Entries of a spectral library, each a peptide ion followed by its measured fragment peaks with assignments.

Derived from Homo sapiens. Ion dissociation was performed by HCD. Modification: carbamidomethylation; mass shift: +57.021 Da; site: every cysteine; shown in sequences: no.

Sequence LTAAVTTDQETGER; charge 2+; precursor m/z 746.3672
175.119	39	y(1)
187.145	45	a(2)
197.129	84	b(2)-H2O
215.139	88	b(2)
242.150	32	AAV internal
244.130	56	TAA internal
268.166	144	b(3)-H2O
286.176	94	b(3)
315.204	29	?
325.188	36	?
329.218	56	a(4)
339.202	33	b(4)-H2O
343.198	136	TAAV internal
355.235	13	?
357.213	314	b(4)
361.183	71	y(3)
385.244	11	?
403.242	11	?
410.276	12	?
411.261	13	?
426.235	12	?
428.288	99	a(5)
438.273	128	b(5)-H2O
440.251	16	?
456.283	260	b(5)
462.231	64	y(4)
518.733	15	y(9)²⁺
539.322	73	b(6)-H2O
557.327	54	b(6)
559.259	11	y(10)-H2O²⁺
568.264	39	y(10)²⁺
591.274	42	y(5)
603.783	12	y(11)²⁺
621.794	13	?
630.296	12	y(12)-H2O²⁺
639.301	127	y(12)²⁺
640.366	39	b(7)-H2O
689.829	29	y(13)²⁺
719.332	105	y(6)
728.357	78	?
737.365	192	parent-H2O²⁺
755.392	11	b(8)-H2O
773.413	16	b(8)
834.361	196	y(7)
901.461	10	b(9)
935.408	333	y(8)
1001.429	13	?
1018.448	31	y(9)-H2O
1030.511	13	b(10)
1036.455	999	y(9)
1131.562	16	b(11)
1135.524	325	y(10)
1206.565	117	y(11)
1277.601	120	y(12)
Confidence in the match: high

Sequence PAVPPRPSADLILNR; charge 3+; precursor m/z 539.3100
139.087	34	?
141.103	116	a(2)
167.082	69	?
169.098	288	b(2)
175.120	42	y(1)
226.119	25	?
266.151	12	?
268.166	60	b(3)
272.136	18	y(2)-NH3
295.177	20	?
296.161	19	?
313.189	31	?
351.213	23	PPR internal
361.186	20	?
402.247	40	y(3)
450.263	43	y(12)³⁺
450.596	50	y(12)³⁺ iso1
515.334	17	y(4)
522.273	32	?
577.841	28	y(10)²⁺
624.309	13	PRPSAD internal
626.364	142	y(11)²⁺
628.417	78	y(5)
665.883	21	y(12)-H2O²⁺
666.378	98	y(12)-NH3²⁺
674.890	999	y(12)²⁺
721.364	65	?
724.424	230	y(13)²⁺
759.942	192	y(14)²⁺
760.444	199	y(14)²⁺ iso1
834.448	21	?
998.564	61	y(9)
Confidence in the match: fairly high

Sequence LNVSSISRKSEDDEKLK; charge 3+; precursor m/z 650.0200
136.076	175	?
147.113	120	y(1)
183.113	149	?
186.124	64	?
200.140	86	a(2)
211.107	154	b(2)-NH3
228.135	817	b(2)
235.144	149	?
242.186	24	y(2)-H2O
253.094	27	?
260.197	89	y(2)
263.139	71	?
327.204	92	b(3)
388.295	32	y(3)
397.210	25	b(4)-NH3
478.303	71	?
517.331	114	y(4)
545.294	29	?
548.203	66	?
550.265	27	?
574.306	79	y(15)³⁺
600.343	57	?
611.748	56	?
612.328	32	?
612.989	28	?
617.008	54	?
621.266	34	?
631.321	27	?
632.348	83	?
640.299	66	?
644.012	33	parent-H2O³⁺
644.346	141	parent-NH3³⁺
645.007	45	?
667.853	75	y(11)²⁺
670.099	32	?
681.830	80	?
685.335	30	?
694.853	59	?
714.416	72	?
724.389	86	y(12)²⁺
727.213	28	?
731.365	80	?
736.402	25	?
738.367	134	?
747.379	24	y(6)
763.413	31	?
767.906	269	y(13)²⁺
778.287	28	?
787.908	118	?
788.391	70	?
795.268	27	?
802.424	88	y(14)-H2O²⁺
802.915	69	y(14)-NH3²⁺
811.424	999	y(14)²⁺
844.928	83	b(15)²⁺
851.951	71	y(15)-H2O²⁺
860.958	829	y(15)²⁺
901.468	68	b(16)²⁺
906.352	34	?
908.974	64	y(16)-H2O²⁺
917.976	291	y(16)²⁺
923.464	131	?
963.460	29	y(8)
1105.512	25	?
Confidence in the match: high

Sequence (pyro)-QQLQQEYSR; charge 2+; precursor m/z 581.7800
129.067	115	?
129.103	17	?
131.119	64	?
136.077	30	imm(Y)
145.098	15	?
158.094	13	y(1)-NH3
173.094	12	?
173.130	12	?
175.121	139	y(1)
195.078	14	?
197.131	12	?
212.105	88	a(2)
222.089	13	b(2)-H2O
223.074	28	b(2)-NH3
225.127	28	?
239.116	28	?
240.100	501	b(2)
242.152	236	QL internal
245.127	31	y(2)-NH3
257.127	52	QQ internal
258.111	47	QE internal
262.154	234	y(2)
268.168	12	?
284.013	17	?
308.164	68	?
313.027	30	?
325.191	124	a(3)
336.159	43	b(3)-NH3
353.143	16	?
353.186	346	b(3)
369.145	41	?
370.213	109	QLQ internal
388.175	58	?
396.690	137	y(6)-H2O²⁺
425.219	378	y(3)
453.252	12	a(4)
453.724	44	y(7)-NH3²⁺
454.980	12	?
464.220	37	b(4)-NH3
481.250	64	b(4)
482.238	15	?
530.698	15	?
536.254	74	y(4)-H2O
551.708	36	?
554.262	509	y(4)
560.716	88	?
609.304	70	b(5)
664.313	109	y(5)-H2O
665.296	172	y(5)-NH3
682.322	999	y(5)
738.350	45	b(6)
775.347	35	?
776.339	67	?
790.364	39	?
792.373	80	y(6)-H2O
793.358	290	y(6)-NH3
810.383	374	y(6)
810.533	15	?
833.413	30	?
877.398	104	?
888.433	66	?
906.442	16	y(7)-NH3
923.473	160	y(7)
990.484	49	?
Confidence in the match: high

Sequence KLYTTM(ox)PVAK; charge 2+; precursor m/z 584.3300
84.045	36	?
84.082	650	imm(K-NH3)
86.097	107	imm(L/I)
101.072	11	?
101.108	82	a(1)
102.056	22	?
110.072	78	?
120.081	13	?
129.103	999	y(1)-H2O
130.087	71	y(1)-NH3
136.076	58	imm(Y)
141.102	14	?
143.118	39	?
147.113	108	y(1)
157.108	20	?
169.098	12	?
169.134	58	?
171.113	31	?
173.129	12	?
186.124	34	?
197.129	24	?
197.165	87	?
200.140	31	y(2)-H2O
213.124	103	?
218.150	102	y(2)
224.176	49	b(2)-H2O
225.160	30	b(2)-NH3
242.186	81	b(2)
247.144	29	?
253.167	12	?
268.166	22	PVA internal
318.112	12	?
341.219	30	?
368.691	30	b(6)-H2O²⁺
373.267	23	?
387.241	24	b(3)-H2O
405.251	30	b(3)
414.272	141	y(4)
496.271	26	?
513.297	48	?
524.268	35	?
534.818	13	?
541.292	215	?
543.318	25	?
543.823	40	?
552.039	13	?
552.330	164	parent-CH4SO²⁺
556.344	13	?
561.307	31	y(5)
566.322	12	?
567.311	44	?
575.318	39	parent-H2O²⁺
575.815	65	parent-NH3²⁺
598.365	13	?
662.353	44	y(6)
690.378	22	b(6)-CH4SO
699.408	47	y(7)-CH4SO
754.379	41	b(6)
763.403	92	y(7)
862.468	175	y(8)-CH4SO
908.453	22	y(8)-H2O
926.467	253	y(8)
975.549	93	y(9)-CH4SO
1039.548	98	y(9)
Confidence in the match: high

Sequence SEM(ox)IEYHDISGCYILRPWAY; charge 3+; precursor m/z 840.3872
110.072	298	imm(H)
115.087	31	?
119.050	98	?
120.081	30	?
123.045	82	?
125.071	94	?
126.055	156	?
130.065	129	?
133.044	187	imm(C(cam))
136.076	999	imm(Y)
154.050	98	?
165.055	281	?
169.134	98	?
171.076	109	?
182.081	382	y(1)
189.087	317	a(2)
201.123	50	IS internal
217.082	245	b(2)
218.060	52	GC internal
233.132	116	M(ox)I-CO internal
243.134	55	IE internal
249.160	115	YI-CO internal
253.093	195	HD internal
253.119	68	y(2)
253.166	156	?
256.145	175	PW-CO internal
258.125	30	WA internal
261.127	68	M(ox)I internal
270.192	51	LR internal
273.134	47	YH-CO internal
277.155	49	YI internal
284.140	306	PW internal
296.106	66	?
300.118	114	b(3)-CH4SO
301.130	144	YH internal
346.106	64	b(3)-H2O
355.176	103	PWA internal
364.117	253	b(3)
383.276	69	ILR internal
390.169	73	EM(ox)I internal
416.157	154	YHD internal
430.171	49	EYH internal
527.189	75	?
536.249	159	y(4)
545.198	91	EYHD internal
553.743	53	?
606.250	30	b(5)
658.280	107	?
675.320	56	y(5)-NH3
692.349	288	y(5)
737.450	42	?
805.438	686	y(6)
850.427	31	?
906.363	49	b(7)
918.525	372	y(7)
957.388	76	?
1021.391	86	b(8)
1074.599	140	?
1081.582	225	y(8)
1134.484	76	b(9)
1176.584	30	?
1241.597	61	y(9)
1298.624	77	y(10)
1385.669	127	y(11)
Confidence in the match: high